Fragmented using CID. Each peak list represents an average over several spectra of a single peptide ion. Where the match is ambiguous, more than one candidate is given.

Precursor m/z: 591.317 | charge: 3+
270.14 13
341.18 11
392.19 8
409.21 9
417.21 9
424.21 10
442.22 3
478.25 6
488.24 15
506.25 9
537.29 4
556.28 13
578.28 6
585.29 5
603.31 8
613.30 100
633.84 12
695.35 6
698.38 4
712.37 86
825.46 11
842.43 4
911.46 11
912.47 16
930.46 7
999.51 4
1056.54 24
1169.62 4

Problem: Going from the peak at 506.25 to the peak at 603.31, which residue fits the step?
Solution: Gap 97.06: proline (P), residue mass 97.05.

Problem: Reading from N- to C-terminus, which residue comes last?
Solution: Arginine (R).

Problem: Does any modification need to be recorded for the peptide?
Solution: No.

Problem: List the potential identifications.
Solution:
  FSVTAPIGSSIVGFYAR 99%

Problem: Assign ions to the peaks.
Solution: 409.21 = y3, 556.28 = y4, 613.30 = y5, 712.37 = y6, 825.46 = y7, 912.47 = y8, 999.51 = y9, 1056.54 = y10, 1169.62 = y11, 633.84 = y12^2, 506.25 = b5, 603.31 = b6, 392.19 = y3-17, 695.35 = y6-17, 417.21 = b4-18, 488.24 = b5-18, 585.29 = b6-18, 698.38 = b7-18, 842.43 = b9-18, 270.14 = int(TAP), 442.22 = int(PIGSS)

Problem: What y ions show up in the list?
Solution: y3, y4, y5, y6, y7, y8, y9, y10, y11 and y12.

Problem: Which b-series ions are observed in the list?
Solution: b5 and b6.